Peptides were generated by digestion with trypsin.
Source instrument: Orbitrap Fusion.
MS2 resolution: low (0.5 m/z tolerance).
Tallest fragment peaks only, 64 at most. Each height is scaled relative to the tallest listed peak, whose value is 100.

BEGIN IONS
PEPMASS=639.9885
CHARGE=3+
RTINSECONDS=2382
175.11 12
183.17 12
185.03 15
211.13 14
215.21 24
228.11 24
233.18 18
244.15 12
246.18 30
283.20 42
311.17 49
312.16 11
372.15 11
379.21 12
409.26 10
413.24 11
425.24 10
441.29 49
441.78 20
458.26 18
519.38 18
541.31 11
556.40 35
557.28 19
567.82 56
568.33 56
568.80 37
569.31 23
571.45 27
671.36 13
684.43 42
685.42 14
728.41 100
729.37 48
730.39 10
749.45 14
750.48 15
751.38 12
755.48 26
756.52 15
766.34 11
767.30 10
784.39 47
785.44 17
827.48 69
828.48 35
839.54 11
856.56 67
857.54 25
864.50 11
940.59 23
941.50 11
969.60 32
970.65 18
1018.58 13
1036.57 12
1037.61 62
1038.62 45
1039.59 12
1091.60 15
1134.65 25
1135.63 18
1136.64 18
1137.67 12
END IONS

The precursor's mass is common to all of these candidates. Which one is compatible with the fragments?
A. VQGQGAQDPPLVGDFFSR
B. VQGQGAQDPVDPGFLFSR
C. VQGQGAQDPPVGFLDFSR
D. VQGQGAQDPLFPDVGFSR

Which one? A, VQGQGAQDPPLVGDFFSR.

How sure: secure, 99%
Assignments: 175.11: y1 | 211.13: b2-NH3 | 228.11: b2 | 409.26: y3 | 413.24: b4 | 441.29: b9(2+) | 519.38: y9(2+) | 541.31: b6 | 556.40: y4 | 567.82: y10(2+) | 671.36: y5 | 728.41: y6 | 729.37: y6 13C | 755.48: b15(2+) | 766.34: b8-H2O | 784.39: b8 | 785.44: b8 13C | 827.48: y7 | 828.48: y7 13C | 940.59: y8 | 941.50: y8 13C | 1037.61: y9 | 1038.62: y9 13C | 1091.60: b11 | 1134.65: y10 | 1135.63: y10 13C